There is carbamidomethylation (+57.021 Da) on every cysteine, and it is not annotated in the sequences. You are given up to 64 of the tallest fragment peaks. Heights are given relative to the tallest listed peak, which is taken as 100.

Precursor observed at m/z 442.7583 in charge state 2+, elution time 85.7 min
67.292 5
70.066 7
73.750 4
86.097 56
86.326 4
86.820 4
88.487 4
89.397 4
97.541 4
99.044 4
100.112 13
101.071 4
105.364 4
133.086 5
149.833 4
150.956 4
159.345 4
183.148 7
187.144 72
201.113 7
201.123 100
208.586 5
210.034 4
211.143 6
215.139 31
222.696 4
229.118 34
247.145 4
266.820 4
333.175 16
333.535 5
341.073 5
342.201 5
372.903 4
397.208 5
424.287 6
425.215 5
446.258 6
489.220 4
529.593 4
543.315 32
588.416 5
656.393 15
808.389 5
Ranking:
1) DIIPLGEK [95%]
Elemental formula: C40H69N9O13; Monoisotopic mass: 883.5015 Da; Backbone bonds with an ion: 4 of 7; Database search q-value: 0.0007; Organism: Rattus norvegicus; Observed mass: 883.502 Da
Interpreted peaks: 201.123 [a2]; 86.097 [Imm-L/I]; 229.118 [b2]; 543.315 [y5]; 333.175 [y3]; 656.393 [y6]; 183.148 [int IP-CO]; 70.066 [Imm-P]; 211.143 [int IP]; 446.258 [y4]; 342.201 [b3]; 397.208 [int PLGE]

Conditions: The sample was obtained from Rattus norvegicus. CSF EVs isolated by size-exclusion columns, lysed in RIPA, chloroform/methanol precipitated, reduced, alkylated, trypsin digested, C18 desalted; nanoLC-MS/MS on Q Exactive HF-X with HCD, label-free quantitation, triplicate injections. The sample: strain: Wistar; material: cerebrospinal fluid extracellular vesicles; extract: size-exclusion EV isolation, RIPA lysis, tryptic digest. The proteins underwent trypsin digestion. Spectrometer: Q Exactive HF-X.